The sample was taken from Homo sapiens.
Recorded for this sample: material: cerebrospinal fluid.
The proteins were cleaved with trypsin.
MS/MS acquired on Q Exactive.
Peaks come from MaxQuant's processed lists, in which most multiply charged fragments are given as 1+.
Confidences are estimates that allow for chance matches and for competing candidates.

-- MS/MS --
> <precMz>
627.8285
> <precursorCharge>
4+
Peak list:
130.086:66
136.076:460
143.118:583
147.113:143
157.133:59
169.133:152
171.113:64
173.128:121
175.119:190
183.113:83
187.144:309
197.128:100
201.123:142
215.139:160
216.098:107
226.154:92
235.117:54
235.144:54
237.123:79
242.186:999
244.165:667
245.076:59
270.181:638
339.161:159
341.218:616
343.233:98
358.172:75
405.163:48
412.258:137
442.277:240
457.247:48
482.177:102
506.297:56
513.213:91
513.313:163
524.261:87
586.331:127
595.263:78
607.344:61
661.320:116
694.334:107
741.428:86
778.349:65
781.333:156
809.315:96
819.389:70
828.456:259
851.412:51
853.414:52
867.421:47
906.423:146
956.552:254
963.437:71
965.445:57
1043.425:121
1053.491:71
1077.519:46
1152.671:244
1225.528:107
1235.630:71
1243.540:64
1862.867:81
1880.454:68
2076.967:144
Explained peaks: y8 = 828.456, y9 = 956.552, y11 = 1152.671, y4 = 442.277, y1 = 175.119, y5 = 513.313, b9 = 1043.425, b11-H2O = 1225.528, b9-H2O^2 = 513.213, y7 = 741.428, b11 = 1243.540, b7^2 = 405.163
Suggested sequence: [-17.0265]-QEDMKGHFSISIPVKSDIAPVAR (confidence 90%)
Modifications: cyclisation to pyroglutamate on the N-terminus | Monoisotopic mass: 2507.2842 Da | Matched intensity: 18% | Bond coverage: 10 of 22 | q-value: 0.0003 | Protein: Alpha-2-macroglobulin (A2M, P01023) | Protein's organism: Homo sapiens | Order not fixed by the main ion series: Q1-H7, F8-S9, I10-S11, P13-V14, D17-I18, P20-A22